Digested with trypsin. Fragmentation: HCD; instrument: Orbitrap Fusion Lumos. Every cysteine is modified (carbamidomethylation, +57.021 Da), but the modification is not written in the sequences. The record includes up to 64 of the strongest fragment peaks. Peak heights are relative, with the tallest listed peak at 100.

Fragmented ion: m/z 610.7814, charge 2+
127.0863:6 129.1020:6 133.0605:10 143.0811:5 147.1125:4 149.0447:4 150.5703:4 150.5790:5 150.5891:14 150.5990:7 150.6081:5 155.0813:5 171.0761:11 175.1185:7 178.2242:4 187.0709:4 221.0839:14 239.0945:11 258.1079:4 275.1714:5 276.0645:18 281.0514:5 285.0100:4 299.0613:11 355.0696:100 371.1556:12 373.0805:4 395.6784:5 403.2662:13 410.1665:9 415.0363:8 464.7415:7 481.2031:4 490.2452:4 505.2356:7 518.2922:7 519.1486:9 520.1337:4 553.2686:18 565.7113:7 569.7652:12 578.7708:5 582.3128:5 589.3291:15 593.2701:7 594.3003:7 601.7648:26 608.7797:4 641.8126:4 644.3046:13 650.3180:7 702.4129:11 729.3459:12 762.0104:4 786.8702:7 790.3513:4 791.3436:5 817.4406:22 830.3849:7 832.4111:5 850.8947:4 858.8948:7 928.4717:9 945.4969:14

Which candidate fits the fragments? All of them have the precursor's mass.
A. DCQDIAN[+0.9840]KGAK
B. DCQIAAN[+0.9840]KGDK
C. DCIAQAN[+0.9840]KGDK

The answer is A. Count of matched b and y ions: 11 for A, 5 for B and 5 for C.

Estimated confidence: 99%
Identified fragments:
  129.1020 y1-H2O
  147.1125 y1
  275.1714 y3
  276.0645 b2
  403.2662 y4
  464.7415 y9-NH3(2+)
  518.2922 y5
  519.1486 b4
  553.2686 y10(2+)
  589.3291 y6
  702.4129 y7
  817.4406 y8
  928.4717 y9-NH3
  945.4969 y9